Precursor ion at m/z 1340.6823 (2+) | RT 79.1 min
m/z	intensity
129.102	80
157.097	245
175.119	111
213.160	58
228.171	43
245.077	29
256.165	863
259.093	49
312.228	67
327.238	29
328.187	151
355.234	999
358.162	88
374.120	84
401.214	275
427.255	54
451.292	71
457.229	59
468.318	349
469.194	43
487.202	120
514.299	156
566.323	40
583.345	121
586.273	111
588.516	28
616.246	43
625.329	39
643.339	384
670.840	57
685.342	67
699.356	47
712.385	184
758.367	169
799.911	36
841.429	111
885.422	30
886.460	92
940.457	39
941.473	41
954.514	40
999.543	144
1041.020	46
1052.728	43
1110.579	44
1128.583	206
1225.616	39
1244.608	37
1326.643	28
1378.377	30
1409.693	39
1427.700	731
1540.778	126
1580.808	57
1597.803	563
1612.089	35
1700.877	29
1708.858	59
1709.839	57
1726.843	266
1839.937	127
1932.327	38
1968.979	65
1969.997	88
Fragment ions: {"175.119": "y_1", "401.214": "y_3", "514.299": "y_4", "643.339": "y_5", "758.367": "y_6", "886.460": "y_7", "999.543": "y_8", "1128.583": "y_9", "670.840": "y_11^2+", "1427.700": "y_12", "1540.778": "y_13", "1597.803": "y_14", "1726.843": "y_15", "1839.937": "y_16", "1968.979": "y_17", "157.097": "b_1", "256.165": "b_2", "355.234": "b_3", "468.318": "b_4", "583.345": "b_5", "712.385": "b_6", "841.429": "b_7", "954.514": "b_8", "625.329": "y_5-H2O", "1110.579": "y_9-H2O", "1409.693": "y_12-H2O", "129.102": "a_1", "228.171": "a_2", "327.238": "a_3", "213.160": "int. VL", "245.077": "int. DE", "259.093": "int. EE", "312.228": "int. VVL", "328.187": "int. VLD", "358.162": "int. LDE", "374.120": "int. DEE", "427.255": "int. VVLD", "457.229": "int. VLDE", "487.202": "int. LDEE", "1969.997": "y_17 M+1"}
Proposed peptides:
1) (+43.01)-LVVLDEELEGISPDELKDELPER	confident
Modified residues: carbamylation on the N-terminus
Calculated monoisotopic mass: 2679.3491 Da
Error: +0.4 ppm
Cleavages seen: 20 of 22
Measured neutral mass: 2679.350 Da
Residues whose order the peaks leave open: P13-D14, P21-E22

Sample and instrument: Origin (species): Homo sapiens. Sample conditions: clinical group: histologically normal; time: adult; material: CD4+ T cells; extract: basic reversed-phase peptide fractionation; method: basic reversed-phase fractionation, LTQ Orbitrap Elite; fraction: 15. The protease here was trypsin. The fragmentation method was HCD.